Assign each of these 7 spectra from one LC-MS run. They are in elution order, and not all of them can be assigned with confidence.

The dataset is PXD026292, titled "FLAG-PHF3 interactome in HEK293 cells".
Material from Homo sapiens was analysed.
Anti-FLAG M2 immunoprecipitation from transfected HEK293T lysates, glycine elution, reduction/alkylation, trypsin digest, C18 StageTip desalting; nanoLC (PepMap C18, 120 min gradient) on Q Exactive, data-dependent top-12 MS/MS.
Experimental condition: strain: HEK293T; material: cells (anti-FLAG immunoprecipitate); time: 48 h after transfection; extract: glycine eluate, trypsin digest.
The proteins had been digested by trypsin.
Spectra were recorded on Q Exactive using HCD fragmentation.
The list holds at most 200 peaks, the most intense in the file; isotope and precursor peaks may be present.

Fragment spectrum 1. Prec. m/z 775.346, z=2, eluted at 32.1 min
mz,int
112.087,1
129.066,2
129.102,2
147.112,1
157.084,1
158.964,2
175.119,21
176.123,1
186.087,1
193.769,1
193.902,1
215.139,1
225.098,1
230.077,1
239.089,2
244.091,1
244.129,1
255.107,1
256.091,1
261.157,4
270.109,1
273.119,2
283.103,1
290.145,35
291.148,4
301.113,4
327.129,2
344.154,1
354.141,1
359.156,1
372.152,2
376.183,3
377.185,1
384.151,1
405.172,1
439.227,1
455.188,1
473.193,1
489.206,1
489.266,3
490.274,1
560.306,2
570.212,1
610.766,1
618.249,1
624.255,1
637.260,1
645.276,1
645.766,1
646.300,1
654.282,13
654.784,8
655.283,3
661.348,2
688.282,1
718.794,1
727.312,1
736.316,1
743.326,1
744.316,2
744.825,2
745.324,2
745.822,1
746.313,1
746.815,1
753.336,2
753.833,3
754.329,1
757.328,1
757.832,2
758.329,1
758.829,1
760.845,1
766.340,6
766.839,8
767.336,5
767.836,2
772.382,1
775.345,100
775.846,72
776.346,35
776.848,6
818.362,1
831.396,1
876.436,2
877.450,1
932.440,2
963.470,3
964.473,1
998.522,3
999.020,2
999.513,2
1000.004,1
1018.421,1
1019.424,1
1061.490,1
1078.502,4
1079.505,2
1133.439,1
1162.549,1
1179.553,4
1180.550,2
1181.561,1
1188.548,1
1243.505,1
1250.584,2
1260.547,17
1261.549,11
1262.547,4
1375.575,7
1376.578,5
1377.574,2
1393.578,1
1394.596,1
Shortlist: unknown

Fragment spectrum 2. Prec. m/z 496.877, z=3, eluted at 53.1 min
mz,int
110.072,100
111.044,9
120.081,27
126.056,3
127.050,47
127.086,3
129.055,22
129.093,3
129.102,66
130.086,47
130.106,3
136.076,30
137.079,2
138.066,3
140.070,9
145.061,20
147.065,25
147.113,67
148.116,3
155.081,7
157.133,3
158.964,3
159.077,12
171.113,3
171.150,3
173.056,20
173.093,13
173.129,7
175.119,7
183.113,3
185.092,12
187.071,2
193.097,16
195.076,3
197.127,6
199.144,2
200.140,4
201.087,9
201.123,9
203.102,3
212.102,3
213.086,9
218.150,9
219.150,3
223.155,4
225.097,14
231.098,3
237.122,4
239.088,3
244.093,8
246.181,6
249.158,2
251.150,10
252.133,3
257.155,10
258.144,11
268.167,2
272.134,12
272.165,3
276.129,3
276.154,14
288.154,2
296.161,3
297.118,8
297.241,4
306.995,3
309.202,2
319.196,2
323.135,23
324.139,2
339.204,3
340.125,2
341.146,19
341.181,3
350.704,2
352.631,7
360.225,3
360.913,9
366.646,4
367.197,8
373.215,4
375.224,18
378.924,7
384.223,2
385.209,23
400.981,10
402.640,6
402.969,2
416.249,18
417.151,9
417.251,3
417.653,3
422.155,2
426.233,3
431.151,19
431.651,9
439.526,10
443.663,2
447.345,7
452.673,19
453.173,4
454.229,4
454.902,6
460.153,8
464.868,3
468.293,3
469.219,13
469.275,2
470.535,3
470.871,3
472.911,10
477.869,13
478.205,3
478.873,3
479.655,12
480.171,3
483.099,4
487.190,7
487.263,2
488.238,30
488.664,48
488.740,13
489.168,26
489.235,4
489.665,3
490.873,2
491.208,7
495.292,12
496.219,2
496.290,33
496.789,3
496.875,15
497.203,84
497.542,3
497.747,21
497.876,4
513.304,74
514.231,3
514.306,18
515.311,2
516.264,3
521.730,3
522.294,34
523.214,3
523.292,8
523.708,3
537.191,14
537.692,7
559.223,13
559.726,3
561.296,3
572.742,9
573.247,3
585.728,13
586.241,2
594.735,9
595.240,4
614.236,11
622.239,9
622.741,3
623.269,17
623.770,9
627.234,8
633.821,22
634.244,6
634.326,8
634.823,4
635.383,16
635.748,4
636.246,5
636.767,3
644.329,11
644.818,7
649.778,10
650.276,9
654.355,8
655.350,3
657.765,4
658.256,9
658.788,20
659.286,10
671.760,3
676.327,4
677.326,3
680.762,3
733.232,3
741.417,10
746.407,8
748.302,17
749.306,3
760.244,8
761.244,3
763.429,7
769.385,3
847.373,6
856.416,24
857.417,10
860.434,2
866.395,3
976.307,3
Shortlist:
1. GDATVSYEDPPTAK and a calcium ion in place of two protons (+37.947 Da), position not fixed by the fragments: 0.90
Peak annotations: y1-H2O (129.102) | y1-NH3 (130.086) | y1-H2O 13C (130.106) | immonium Y (136.076) | immonium Y 13C (137.079) | a2 (145.061) | y1 (147.113) | y1 13C (148.116) | b2 (173.056) | y2-H2O (200.140) | y2-NH3 (201.123) | y2 (218.150) | b3 (244.093) | y5++ (257.155) | TVS internal (288.154) | PPT internal (296.161) | y3 (319.196) | PPTA internal (367.197) | y4 (416.249) | y4 13C (417.251) | y12+++ (439.526) | y13+++ (477.869) | y13+++ 13C (478.205) | parent-H2O+++ (490.873) | parent+++ (496.875) | y5 (513.304) | y5 13C (514.306) | y5 13C2 (515.311) | y9++ (523.214) | y10++ (572.742) | y10++ 13C (573.247) | y11++ (623.269) | y11++ 13C (623.770) | y12-H2O++ (649.778) | y12-H2O++ 13C (650.276) | y12++ (658.788) | y12++ 13C (659.286)

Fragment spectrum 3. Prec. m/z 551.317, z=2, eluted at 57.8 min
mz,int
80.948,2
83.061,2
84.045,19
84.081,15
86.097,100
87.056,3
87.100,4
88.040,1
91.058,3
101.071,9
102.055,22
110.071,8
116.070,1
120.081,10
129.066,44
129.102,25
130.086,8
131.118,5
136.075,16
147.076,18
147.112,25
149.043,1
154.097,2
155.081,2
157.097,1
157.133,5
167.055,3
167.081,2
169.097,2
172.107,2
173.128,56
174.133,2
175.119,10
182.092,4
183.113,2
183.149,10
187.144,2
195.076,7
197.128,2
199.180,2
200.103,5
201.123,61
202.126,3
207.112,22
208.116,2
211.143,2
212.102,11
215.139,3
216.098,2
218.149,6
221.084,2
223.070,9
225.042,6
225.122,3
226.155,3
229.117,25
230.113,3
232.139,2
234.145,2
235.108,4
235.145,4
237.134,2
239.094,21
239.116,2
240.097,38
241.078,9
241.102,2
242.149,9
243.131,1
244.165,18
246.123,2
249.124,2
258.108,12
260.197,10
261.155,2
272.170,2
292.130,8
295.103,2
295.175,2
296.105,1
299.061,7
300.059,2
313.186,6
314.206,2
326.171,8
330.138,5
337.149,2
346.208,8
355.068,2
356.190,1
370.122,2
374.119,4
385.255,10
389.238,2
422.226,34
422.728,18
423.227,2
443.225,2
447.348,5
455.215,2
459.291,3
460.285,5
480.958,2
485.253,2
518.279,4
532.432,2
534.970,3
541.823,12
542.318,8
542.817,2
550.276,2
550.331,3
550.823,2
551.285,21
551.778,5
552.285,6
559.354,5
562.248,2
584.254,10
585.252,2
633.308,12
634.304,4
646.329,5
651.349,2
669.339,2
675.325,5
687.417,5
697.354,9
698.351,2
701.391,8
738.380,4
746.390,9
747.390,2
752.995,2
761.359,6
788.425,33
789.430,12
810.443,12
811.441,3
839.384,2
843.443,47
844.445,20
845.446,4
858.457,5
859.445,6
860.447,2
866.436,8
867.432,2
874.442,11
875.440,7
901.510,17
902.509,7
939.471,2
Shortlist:
1. SLISNQIQAK: 0.99
Molecular formula: C47H84N14O16 | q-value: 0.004
Peak annotations: immonium Q-NH3 (84.045) | immonium K-NH3 (84.081) | immonium L/I (86.097) | immonium N (87.056) | immonium L/I 13C (87.100) | immonium Q (101.071) | y1-H2O (129.102) | y1-NH3 (130.086) | y1 (147.112) | a2 (173.128) | a2 13C (174.133) | b2-H2O (183.113) | b2 (201.123) | b2 13C (202.126) | y2 (218.149) | IQA internal (313.186) | b3 (314.206) | SNQ internal (330.138) | y3 (346.208) | NQI internal (356.190) | ISNQ internal (443.225) | y4 (459.291) | y6 (701.391) | y7 (788.425) | y7 13C (789.430) | y8 (901.510) | y8 13C (902.509)

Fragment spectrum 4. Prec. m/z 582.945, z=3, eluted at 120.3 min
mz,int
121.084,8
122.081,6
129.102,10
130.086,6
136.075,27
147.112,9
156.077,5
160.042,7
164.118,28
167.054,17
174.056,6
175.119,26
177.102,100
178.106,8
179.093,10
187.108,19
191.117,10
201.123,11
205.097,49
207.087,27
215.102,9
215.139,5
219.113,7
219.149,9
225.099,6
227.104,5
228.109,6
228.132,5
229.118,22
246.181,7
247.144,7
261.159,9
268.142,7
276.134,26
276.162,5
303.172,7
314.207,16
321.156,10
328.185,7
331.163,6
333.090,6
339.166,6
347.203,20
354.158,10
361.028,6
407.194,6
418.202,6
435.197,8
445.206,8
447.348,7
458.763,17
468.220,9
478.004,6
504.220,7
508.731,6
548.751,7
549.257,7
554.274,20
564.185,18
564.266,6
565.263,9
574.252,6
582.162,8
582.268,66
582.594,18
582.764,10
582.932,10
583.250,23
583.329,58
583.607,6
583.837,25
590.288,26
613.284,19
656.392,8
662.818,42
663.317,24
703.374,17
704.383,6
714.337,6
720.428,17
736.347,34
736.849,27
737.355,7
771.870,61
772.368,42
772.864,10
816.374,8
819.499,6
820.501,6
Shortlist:
1. GFAFVEFSHLQDATR with a sodium ion in place of a proton (+21.982 Da) (unlocalised): 0.90
Peak annotations: y1 (175.119) | a2 (177.102) | a2 13C (178.106) | FA-CO internal (191.117) | b2 (205.097) | SH-H2O internal (207.087) | FA internal (219.113) | FV-CO internal (219.149) | SH internal (225.099) | FV internal (247.144) | b3 (276.134) | y2 (276.162) | y3 (347.203) | y4-NH3 (445.206) | y5 (590.288) | y10++ (613.284) | y11++ (662.818) | y11++ 13C (663.317) | y6 (703.374) | y6 13C (704.383) | y13++ (771.870) | y13++ 13C (772.368) | y13++ 13C2 (772.864)

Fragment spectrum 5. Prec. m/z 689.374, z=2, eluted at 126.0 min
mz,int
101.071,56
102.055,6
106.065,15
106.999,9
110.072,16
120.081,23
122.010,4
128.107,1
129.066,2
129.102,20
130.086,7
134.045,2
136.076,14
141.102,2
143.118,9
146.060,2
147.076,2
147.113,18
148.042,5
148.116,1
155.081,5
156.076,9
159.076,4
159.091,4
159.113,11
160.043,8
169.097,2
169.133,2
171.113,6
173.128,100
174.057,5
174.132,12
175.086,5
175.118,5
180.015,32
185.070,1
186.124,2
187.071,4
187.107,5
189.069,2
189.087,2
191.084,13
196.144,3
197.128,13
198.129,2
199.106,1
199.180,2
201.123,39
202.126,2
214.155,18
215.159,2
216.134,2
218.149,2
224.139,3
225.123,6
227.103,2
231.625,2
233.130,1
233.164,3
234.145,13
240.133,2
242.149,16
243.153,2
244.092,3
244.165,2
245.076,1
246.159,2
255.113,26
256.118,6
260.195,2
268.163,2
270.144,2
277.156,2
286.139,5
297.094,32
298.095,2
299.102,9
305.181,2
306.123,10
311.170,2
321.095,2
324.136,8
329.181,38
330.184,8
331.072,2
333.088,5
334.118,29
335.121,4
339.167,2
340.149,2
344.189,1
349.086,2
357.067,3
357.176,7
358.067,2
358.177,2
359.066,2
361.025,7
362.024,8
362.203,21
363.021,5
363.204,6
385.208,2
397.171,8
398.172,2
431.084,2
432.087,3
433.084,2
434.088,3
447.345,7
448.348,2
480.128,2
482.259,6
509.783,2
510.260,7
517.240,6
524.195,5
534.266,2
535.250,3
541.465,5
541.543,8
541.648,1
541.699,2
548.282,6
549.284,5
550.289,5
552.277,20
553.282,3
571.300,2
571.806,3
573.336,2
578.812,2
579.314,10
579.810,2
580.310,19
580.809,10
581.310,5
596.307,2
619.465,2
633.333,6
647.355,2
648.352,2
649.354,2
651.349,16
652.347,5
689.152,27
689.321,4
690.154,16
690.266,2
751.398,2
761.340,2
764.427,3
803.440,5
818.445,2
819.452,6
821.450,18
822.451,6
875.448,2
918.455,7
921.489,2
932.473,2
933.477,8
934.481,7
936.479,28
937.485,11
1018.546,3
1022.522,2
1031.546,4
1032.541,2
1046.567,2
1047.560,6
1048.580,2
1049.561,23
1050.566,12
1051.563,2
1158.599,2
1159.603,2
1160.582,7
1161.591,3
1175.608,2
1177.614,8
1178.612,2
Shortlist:
1. SIQLDGLVW(+3.99)GASK: 0.90
Molecular formula: C61H100N16O20 | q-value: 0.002
Peak annotations: immonium Q (101.071) | y1-H2O (129.102) | y1-NH3 (130.086) | y1 (147.113) | y1 13C (148.116) | immonium W (159.091) | a2 (173.128) | a2 13C (174.132) | b2 (201.123) | b2 13C (202.126) | y2-H2O (216.134) | y2 (234.145) | LDG internal (286.139) | y3 (305.181) | b3-H2O (311.170) | b3 (329.181) | b3 13C (330.184) | y4-H2O (344.189) | QLD internal (357.176) | QLD internal 13C (358.177) | y4 (362.203) | y4 13C (363.204) | DGLV internal (385.208) | y5-H2O (534.266) | y5-NH3 (535.250) | y5 (552.277) | y5 13C (553.282) | y11-H2O++ (580.310) | y11-H2O++ 13C (580.809) | y11-H2O++ 13C2 (581.310) | b6-H2O (596.307) | y6-H2O (633.333) | y6 (651.349) | y6 13C (652.347) | y7 (764.427) | y8-H2O (803.440) | y8 (821.450) | y8 13C (822.451) | y9 (936.479) | y9 13C (937.485) | y10-H2O (1031.546) | y10-H2O 13C (1032.541) | y10 (1049.561) | y10 13C (1050.566) | y10 13C2 (1051.563) | y11 (1177.614) | y11 13C (1178.612)

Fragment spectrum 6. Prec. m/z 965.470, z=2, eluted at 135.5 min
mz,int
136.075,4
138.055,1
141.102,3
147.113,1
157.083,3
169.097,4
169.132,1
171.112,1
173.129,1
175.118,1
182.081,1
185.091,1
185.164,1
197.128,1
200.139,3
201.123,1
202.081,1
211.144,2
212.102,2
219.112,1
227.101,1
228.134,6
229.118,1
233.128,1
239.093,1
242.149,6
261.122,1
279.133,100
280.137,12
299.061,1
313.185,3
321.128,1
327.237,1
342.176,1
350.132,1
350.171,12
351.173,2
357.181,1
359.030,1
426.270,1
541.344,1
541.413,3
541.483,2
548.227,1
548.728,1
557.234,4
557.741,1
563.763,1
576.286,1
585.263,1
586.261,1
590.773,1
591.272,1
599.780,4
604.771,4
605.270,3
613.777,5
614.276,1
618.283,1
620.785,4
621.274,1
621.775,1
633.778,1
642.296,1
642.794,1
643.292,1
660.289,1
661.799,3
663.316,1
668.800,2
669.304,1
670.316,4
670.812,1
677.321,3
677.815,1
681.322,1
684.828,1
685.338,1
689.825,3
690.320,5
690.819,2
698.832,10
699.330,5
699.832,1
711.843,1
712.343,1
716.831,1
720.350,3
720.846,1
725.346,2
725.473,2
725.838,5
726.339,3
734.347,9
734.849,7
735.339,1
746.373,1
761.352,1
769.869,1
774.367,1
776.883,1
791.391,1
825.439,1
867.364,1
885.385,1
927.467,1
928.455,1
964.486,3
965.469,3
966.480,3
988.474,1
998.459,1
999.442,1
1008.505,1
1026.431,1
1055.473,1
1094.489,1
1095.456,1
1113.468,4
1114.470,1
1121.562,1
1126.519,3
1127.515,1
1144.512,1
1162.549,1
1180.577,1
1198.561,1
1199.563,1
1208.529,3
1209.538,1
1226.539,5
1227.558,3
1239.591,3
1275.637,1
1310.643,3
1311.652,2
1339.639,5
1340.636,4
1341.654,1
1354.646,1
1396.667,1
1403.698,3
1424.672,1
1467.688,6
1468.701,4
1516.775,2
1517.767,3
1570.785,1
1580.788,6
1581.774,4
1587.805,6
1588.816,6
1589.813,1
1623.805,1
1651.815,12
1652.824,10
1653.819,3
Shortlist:
1. NLNPHSTM(+15.99)DSILGALAPY: 0.99
Molecular formula: C84H132N22O28S | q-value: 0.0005
Peak annotations: immonium Y (136.075) | AP-CO internal (141.102) | AP internal (169.097) | LG internal (171.112) | SI-CO internal (173.129) | y1 (182.081) | a2 (200.139) | SI internal (201.123) | NP internal (212.102) | b2 (228.134) | LGA internal (242.149) | y2-H2O (261.122) | y2 (279.133) | y2 13C (280.137) | GALA internal (313.185) | b3 (342.176) | y3 (350.171) | y3 13C (351.173) | b10-H2O++ (548.227) | b10-H2O++ 13C (548.728) | b10++ (557.234) | b10++ 13C (557.741) | b5 (576.286) | b11-H2O++ (604.771) | b11-H2O++ 13C (605.270) | b11++ (613.777) | b11++ 13C (614.276) | b12-NH3++ (661.799) | b6 (663.316) | b12++ (670.316) | b12++ 13C (670.812) | b13-H2O++ (689.825) | b13-NH3++ (690.320) | b13-NH3++ 13C (690.819) | b13++ (698.832) | b13++ 13C (699.330) | b13++ 13C2 (699.832) | b14-H2O++ (725.346) | b14-NH3++ (725.838) | b14-NH3++ 13C (726.339) | b14++ (734.347) | b14++ 13C (734.849) | y14++ (746.373) | parent++ (965.469) | b9 (1026.431) | b10-H2O (1095.456) | b10 (1113.468) | b10 13C (1114.470) | b11-CH4SO (1162.549) | b11-H2O (1208.529) | b11-H2O 13C (1209.538) | b11 (1226.539) | b12-CH4SO (1275.637) | b12 (1339.639) | b12 13C (1340.636) | y13 (1354.646) | b13 (1396.667) | b14-CH4SO (1403.698) | b14 (1467.688) | b14 13C (1468.701) | b15-CH4SO (1516.775) | b15-CH4SO 13C (1517.767) | y15-H2O (1570.785) | b15 (1580.788) | b16-CH4SO (1587.805) | b16-CH4SO 13C (1588.816) | b16-CH4SO 13C2 (1589.813) | a16 (1623.805) | b16 (1651.815) | b16 13C (1652.824) | b16 13C2 (1653.819)

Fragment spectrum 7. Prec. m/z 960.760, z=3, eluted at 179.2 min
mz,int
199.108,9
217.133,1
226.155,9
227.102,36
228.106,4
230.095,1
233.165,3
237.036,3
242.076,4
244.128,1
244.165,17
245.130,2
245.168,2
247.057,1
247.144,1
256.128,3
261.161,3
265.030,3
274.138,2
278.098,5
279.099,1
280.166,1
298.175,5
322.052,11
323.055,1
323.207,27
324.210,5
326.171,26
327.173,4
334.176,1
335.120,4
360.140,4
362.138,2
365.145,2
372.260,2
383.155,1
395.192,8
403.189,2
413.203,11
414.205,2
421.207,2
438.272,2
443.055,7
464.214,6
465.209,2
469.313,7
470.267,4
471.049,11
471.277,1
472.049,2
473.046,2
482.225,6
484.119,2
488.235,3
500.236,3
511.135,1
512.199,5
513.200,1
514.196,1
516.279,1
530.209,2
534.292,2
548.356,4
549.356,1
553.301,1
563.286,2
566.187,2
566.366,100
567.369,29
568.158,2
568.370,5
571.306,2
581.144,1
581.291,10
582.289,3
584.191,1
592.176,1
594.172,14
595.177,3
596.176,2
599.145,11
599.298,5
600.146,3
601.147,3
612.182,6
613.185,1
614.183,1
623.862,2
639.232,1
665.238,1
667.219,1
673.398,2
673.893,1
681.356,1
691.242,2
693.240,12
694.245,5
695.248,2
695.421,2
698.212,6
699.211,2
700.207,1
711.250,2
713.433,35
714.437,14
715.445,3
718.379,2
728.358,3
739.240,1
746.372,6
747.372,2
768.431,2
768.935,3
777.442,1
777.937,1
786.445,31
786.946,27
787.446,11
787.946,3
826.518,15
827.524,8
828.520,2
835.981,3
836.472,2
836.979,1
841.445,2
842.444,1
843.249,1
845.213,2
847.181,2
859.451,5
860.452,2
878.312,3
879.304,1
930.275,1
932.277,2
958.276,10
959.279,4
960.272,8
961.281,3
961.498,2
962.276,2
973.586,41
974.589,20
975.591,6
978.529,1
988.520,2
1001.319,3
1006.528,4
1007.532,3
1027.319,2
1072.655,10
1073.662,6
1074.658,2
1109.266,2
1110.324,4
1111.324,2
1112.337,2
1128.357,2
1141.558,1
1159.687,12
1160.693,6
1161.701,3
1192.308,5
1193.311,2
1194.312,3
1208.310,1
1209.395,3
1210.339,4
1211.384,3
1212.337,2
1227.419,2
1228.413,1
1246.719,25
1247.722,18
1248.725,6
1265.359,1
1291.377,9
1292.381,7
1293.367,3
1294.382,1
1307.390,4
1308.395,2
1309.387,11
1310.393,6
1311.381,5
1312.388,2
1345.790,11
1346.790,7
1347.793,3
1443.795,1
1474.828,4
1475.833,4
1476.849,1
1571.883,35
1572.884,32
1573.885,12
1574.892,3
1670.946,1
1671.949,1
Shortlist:
1. DC(+45.99)GC(+45.99)KPC(+45.99)IC(+47.98)TVPEVSSVFIFPPKPK: 0.90
Molecular formula: C124H198N28O36S7 | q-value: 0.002
Peak annotations: PE-CO internal (199.108) | FP-CO internal (217.133) | y2-H2O (226.155) | PE internal (227.102) | PE internal 13C (228.106) | FI-CO internal (233.165) | a2 (237.036) | y2 (244.165) | FP internal (245.130) | y2 13C (245.168) | PC(+45.99) internal (247.057) | VF internal (247.144) | VSS-H2O internal (256.128) | FI internal (261.161) | b2 (265.030) | VSS internal (274.138) | C(+45.99)K internal (278.098) | C(+45.99)K internal 13C (279.099) | TVP-H2O internal (280.166) | TVP internal (298.175) | b3 (322.052) | b3 13C (323.055) | PPK internal (323.207) | PPK internal 13C (324.210) | VPE internal (326.171) | VPE internal 13C (327.173) | SVF internal (334.176) | GC(+45.99)K internal (335.120) | PC(+45.99)I internal (360.140) | y3 (372.260) | PEVS internal (413.203) | PEVS internal 13C (414.205) | SSVF internal (421.207) | a4 (443.055) | y4 (469.313) | b4 (471.049) | b4 13C (472.049) | C(+45.99)GC(+45.99)K internal (484.119) | KPC(+45.99)I internal (488.235) | PEVSS internal (500.236) | PC(+45.99)IC(+47.98) internal (511.135) | y5 (566.366) | y5 13C (567.369) | y5 13C2 (568.370) | b5 (599.145) | b5 13C (600.146) | PC(+45.99)IC(+47.98)T internal (612.182) | PC(+45.99)IC(+47.98)T internal 13C (613.185) | PC(+45.99)IC(+47.98)T internal 13C2 (614.183) | y11++ (623.862) | y12++ (673.398) | PC(+45.99)IC(+47.98)TV internal (711.250) | y6 (713.433) | y6 13C (714.437) | y6 13C2 (715.445) | y14-H2O++ (777.442) | y14++ (786.445) | y14++ 13C (786.946) | y14++ 13C2 (787.446) | y14++ 13C3 (787.946) | y7 (826.518) | y7 13C (827.524) | y7 13C2 (828.520) | y15++ (835.981) | b8 (958.276) | b8 13C (959.279) | y8 (973.586) | y8 13C (974.589) | y8 13C2 (975.591) | y9 (1072.655) | y9 13C (1073.662) | y9 13C2 (1074.658) | b9 (1109.266) | y20++ (1141.558) | y10 (1159.687) | y10 13C (1160.693) | y10 13C2 (1161.701) | b10-H2O (1192.308) | b10-H2O 13C (1193.311) | b10-H2O 13C2 (1194.312) | y11 (1246.719) | y11 13C (1247.722) | y11 13C2 (1248.725) | b11-H2O (1291.377) | b11-H2O 13C (1292.381) | b11 (1309.387) | b11 13C (1310.393) | y12 (1345.790) | y12 13C (1346.790) | y12 13C2 (1347.793) | y13 (1474.828) | y13 13C (1475.833) | y14 (1571.883) | y14 13C (1572.884) | y14 13C2 (1573.885) | y14 13C3 (1574.892) | y15 (1670.946) | y15 13C (1671.949)